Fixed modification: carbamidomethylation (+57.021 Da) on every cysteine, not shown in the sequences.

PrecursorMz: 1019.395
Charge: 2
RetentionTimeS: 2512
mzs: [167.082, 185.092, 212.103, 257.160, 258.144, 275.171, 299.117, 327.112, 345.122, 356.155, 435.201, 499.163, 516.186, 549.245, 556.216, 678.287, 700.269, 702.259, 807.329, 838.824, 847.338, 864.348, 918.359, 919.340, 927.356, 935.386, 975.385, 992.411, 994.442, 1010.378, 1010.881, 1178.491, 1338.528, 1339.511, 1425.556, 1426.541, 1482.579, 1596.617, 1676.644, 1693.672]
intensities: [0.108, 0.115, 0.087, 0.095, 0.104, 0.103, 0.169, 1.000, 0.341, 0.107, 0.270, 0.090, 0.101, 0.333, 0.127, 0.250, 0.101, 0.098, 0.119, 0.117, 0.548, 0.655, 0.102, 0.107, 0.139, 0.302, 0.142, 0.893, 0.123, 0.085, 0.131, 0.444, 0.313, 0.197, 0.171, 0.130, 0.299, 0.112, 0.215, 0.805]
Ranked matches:
1. PSCPNGSCWGAGEENCQK - 99%
Elemental formula: C80H120N26O31S3 | Bond coverage: 15 of 17 | Source protein: Epidermal growth factor receptor (EGFR, P00533) | Residues: 192-209 | Neutral mass: 2036.775 Da
Fragment matches: 167.08 = b2-H2O | 185.09 = b2 | 212.10 = internal PN | 257.16 = y2-H2O | 258.14 = y2-NH3 | 275.17 = y2 | 327.11 = b3-H2O | 345.12 = b3 | 356.16 = internal PNGS | 435.20 = y3 | 516.19 = internal PNGSC | 549.25 = y4 | 556.22 = b5 | 678.29 = y5 | 700.27 = b7 | 807.33 = y6 | 838.82 = y15-NH3^2 | 847.34 = y15^2 | 864.35 = y7 | 918.36 = y8-NH3 | 927.36 = y16^2 | 935.39 = y8 | 975.39 = y9-NH3 | 992.41 = y9 | 1010.38 = parent-H2O^2 | 1010.88 = parent-NH3^2 | 1178.49 = y10 | 1338.53 = y11 | 1425.56 = y12 | 1482.58 = y13 | 1596.62 = y14 | 1676.64 = y15-NH3 | 1693.67 = y15

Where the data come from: Species of origin: Homo sapiens. Acquired with HCD fragmentation.